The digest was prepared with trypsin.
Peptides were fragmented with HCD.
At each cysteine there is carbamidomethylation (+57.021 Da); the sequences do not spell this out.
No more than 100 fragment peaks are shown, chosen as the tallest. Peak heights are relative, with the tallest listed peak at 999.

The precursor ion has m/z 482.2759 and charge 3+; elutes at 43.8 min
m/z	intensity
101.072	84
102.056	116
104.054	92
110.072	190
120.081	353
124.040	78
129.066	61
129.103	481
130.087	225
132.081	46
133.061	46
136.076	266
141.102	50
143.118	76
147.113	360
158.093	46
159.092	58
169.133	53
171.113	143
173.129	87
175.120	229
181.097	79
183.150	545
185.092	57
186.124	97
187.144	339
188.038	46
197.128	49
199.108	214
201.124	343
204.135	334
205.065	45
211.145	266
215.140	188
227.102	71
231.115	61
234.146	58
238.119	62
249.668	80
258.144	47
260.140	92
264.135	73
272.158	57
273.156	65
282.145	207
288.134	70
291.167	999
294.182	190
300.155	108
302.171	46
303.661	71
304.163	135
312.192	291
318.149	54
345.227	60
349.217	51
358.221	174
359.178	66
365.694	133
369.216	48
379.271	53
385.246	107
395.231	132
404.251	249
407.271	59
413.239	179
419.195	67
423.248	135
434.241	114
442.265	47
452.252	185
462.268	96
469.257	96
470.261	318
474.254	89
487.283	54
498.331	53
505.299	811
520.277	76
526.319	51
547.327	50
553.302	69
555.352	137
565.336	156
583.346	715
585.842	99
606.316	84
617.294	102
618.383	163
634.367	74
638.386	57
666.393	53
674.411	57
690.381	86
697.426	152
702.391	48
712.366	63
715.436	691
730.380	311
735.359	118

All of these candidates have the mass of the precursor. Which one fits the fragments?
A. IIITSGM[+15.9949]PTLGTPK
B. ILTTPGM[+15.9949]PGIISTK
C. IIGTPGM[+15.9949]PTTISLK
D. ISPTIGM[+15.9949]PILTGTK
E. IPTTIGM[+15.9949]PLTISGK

E, which is IPTTIGM[+15.9949]PLTISGK. Matched b and y ions per candidate: 1 for A, 7 for B, 2 for C, 2 for D and 14 for E.

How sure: 95%
Peak annotations:
y1+ +K: 147.113
y2+ +G: 204.135
y3+ +S: 291.167
y4+ +I: 404.251
y5+ +T: 505.299
y6+ +L: 618.383
y7+ +P: 715.436
y7++: 358.221
b2+ +IP: 211.145
b3+ +T: 312.192
b4+ +T: 413.239
b5+ +I: 526.319
b6+ +G: 583.346
b7+ +M[+15.9949]: 730.380
y1-H2O+: 129.103
y1-NH3+: 130.087
y2-H2O+: 186.124
y3-H2O+: 273.156
y5-H2O+: 487.283
y7-H2O+: 697.426
y7-H2O++: 349.217
b3-H2O+: 294.182
b4-H2O+: 395.231
b6-H2O+: 565.336
b7-H2O+: 712.366
a2+: 183.150
a4+: 385.246
a5+: 498.331
a6+: 555.352
a7+: 702.391
int. IG-CO: 143.118
int. IG: 171.113
int. IS-CO: 173.129
int. PT-H2O: 181.097
int. TI-CO: 187.144
int. TI-H2O: 197.128
int. PT: 199.108
int. IS: 201.124
int. GM[+15.9949]: 205.065
int. TI: 215.140
int. ISG: 258.144
int. PTT-H2O: 282.145
int. PTT: 300.155
int. TIS: 302.171
int. IGM[+15.9949]: 318.149
int. TIGM[+15.9949]: 419.195
int. PTTIG: 470.261
int. PTTIGM[+15.9949]: 617.294
Imm-M: 104.054